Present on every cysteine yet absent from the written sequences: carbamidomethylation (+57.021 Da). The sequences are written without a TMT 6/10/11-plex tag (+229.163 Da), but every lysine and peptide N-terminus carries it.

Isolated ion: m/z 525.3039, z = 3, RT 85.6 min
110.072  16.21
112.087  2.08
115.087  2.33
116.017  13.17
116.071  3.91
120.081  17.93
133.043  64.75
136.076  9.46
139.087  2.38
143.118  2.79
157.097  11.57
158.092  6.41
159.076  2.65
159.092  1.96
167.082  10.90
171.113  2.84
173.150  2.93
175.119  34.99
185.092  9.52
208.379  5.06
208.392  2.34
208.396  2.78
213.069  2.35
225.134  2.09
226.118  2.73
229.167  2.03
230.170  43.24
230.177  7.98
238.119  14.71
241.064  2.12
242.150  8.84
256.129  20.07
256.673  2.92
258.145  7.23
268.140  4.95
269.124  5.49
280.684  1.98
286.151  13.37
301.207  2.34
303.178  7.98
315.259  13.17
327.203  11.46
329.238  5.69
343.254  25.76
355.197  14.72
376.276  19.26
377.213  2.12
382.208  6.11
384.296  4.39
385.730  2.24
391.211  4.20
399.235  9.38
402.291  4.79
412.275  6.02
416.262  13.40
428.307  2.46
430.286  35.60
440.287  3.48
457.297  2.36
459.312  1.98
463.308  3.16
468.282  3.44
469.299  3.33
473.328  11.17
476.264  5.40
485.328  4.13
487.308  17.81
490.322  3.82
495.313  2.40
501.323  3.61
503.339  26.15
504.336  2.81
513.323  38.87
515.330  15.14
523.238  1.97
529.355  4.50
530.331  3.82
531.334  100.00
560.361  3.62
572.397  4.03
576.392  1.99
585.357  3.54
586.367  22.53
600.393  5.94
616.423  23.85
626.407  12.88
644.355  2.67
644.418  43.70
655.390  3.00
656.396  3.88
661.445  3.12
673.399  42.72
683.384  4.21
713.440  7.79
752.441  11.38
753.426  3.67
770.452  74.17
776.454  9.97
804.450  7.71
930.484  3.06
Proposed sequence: LSTLCPSAVLQR (0.99)
Modified residues: only the fixed ones
Elemental formula: C65[13C]4H121N18[15N]O20S
Error: +2.4 ppm
Intensity explained: 75%
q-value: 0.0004
Protein match: Cullin-associated NEDD8-dissociated protein 1 (CAND1, Q86VP6)
Location: 1130-1141
Species: Homo sapiens
Observed mass: 1572.890 Da
Order taken from the database: none
Ion assignments: 112.087: R-NH3 immonium; 133.043: C(cam) immonium; 143.118: internal AV-CO; 157.097: internal PS-CO; 158.092: y1-NH3; 159.076: internal SA; 167.082: internal PS-H2O; 171.113: internal AV; 175.119: y1; 185.092: internal PS; 230.170: whole tag; 238.119: internal PSA-H2O; 242.150: internal LQ; 256.129: internal PSA; 258.145: internal SAV; 286.151: y2-NH3; 303.178: y2; 315.259: a1; 343.254: b1; 355.197: internal PSAV; 377.213: y7-NH3 2+; 382.208: y10 3+; 385.730: y7 2+; 399.235: y3-NH3; 402.291: a2; 412.275: b2-H2O; 416.262: y3; 430.286: b2; 468.282: internal PSAVL; 503.339: a3; 513.323: b3-H2O; 515.330: y4; 531.334: b3; 586.367: y5; 616.423: a4; 626.407: b4-H2O; 644.418: b4; 655.390: y6-H2O; 673.399: y6; 752.441: y7-H2O; 753.426: y7-NH3; 770.452: y7; 776.454: a5; 804.450: b5; 930.484: y8

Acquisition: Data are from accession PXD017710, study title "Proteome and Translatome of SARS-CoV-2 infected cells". Sample species: Homo sapiens. The protease used was trypsin. Which instrument and fragmentation? Q Exactive HF and HCD.